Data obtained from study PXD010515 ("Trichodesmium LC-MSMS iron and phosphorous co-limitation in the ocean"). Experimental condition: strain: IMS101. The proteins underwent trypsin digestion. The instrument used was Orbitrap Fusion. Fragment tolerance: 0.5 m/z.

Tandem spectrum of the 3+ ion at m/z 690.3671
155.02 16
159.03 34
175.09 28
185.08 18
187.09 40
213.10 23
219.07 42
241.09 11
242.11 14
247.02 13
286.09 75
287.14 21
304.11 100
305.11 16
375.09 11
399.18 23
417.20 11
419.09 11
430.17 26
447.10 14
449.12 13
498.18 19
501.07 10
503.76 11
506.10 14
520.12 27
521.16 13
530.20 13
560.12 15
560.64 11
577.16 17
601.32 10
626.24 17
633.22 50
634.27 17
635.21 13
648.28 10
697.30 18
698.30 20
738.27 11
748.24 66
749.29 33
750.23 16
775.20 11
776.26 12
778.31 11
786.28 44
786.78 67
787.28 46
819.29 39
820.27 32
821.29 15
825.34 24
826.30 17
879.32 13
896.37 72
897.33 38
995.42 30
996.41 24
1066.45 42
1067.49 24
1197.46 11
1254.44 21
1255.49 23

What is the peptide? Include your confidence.
SVVIVPGYGMAVAQAQHSVR [confident, 99%]

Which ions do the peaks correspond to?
{"a(2)": 159.03, "y(1)": 175.09, "b(2)": 187.09, "b(3)": 286.09, "b(4)": 399.18, "y(12)^3": 419.09, "y(5)": 626.24, "y(6)": 697.30, "y(14)^2": 738.27, "y(15)^2 or b(16)^2": 786.28, "y(7)": 825.34, "y(7) 13C": 826.30, "y(8)-NH3": 879.32, "y(8)": 896.37, "y(8) 13C": 897.33, "y(9)": 995.42, "y(9) 13C": 996.41, "y(10)": 1066.45, "y(10) 13C": 1067.49, "y(11)": 1197.46, "y(12)": 1254.44}

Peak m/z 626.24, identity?
The ion y(5) gives the peak at m/z 626.24; it corresponds to the last 5 residues (QHSVR), charge 1+.

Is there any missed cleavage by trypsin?
It has none.

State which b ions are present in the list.
b2, b3 and b4.

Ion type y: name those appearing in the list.
y1, y5, y6, y7, y8, y9, y10, y11, y12 and y14.